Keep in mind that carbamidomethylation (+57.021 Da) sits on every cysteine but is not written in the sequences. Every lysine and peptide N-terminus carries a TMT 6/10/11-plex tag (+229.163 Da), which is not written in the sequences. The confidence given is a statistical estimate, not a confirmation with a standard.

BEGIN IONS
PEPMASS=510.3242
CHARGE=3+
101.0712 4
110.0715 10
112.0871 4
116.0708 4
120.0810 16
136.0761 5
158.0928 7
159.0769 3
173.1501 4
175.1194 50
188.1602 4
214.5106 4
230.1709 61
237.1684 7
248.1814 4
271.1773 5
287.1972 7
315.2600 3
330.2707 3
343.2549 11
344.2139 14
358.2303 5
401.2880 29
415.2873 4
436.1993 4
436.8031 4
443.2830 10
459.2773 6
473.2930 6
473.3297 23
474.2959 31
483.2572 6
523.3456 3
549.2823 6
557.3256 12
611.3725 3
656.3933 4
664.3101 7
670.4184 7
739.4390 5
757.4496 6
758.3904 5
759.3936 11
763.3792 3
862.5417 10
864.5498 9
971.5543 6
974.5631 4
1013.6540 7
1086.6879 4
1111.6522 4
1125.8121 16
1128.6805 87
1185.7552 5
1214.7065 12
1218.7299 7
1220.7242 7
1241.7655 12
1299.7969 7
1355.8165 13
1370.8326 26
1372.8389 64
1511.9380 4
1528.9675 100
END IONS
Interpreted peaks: {"y1": 175.12, "y3": 401.29, "y7": 1086.69, "y8": 1185.76, "b1": 344.21, "b2": 443.28, "b3": 557.33, "b4": 656.39, "b5": 1013.65, "b6": 1128.68, "b7": 1241.77, "y1-NH3": 158.09, "y2-NH3": 271.18, "b6-NH3": 1111.65, "a2": 415.29, "p": 1528.97, "R-NH3 immonium": 112.09, "intact tag": 230.17}
Suggested sequence: NVNVKDILR [99%]
Chemical formula: C62[13C]8H123N17[15N]2O18
Matched intensity: 50%
Cleavages seen: 8 of 8
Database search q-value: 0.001
Organism: Homo sapiens
Stretches of unproven order: none

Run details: The sample was taken from Homo sapiens. Experimental condition: strain: iPSC line with NKX2-1 GFP and SFTPC tdTomato reporters; material: iPSC-derived alveolar epithelial type 2 cells; genotype: doxycycline-inducible KRAS G12D in AAVS1; extract: whole proteome; tmt mix: doxycycline vs vehicle. Proteolytic enzyme: trypsin. For these measurements the instrument was Q Exactive HF-X. Where isotope peaks gave a fragment's charge, it was converted to its singly charged m/z.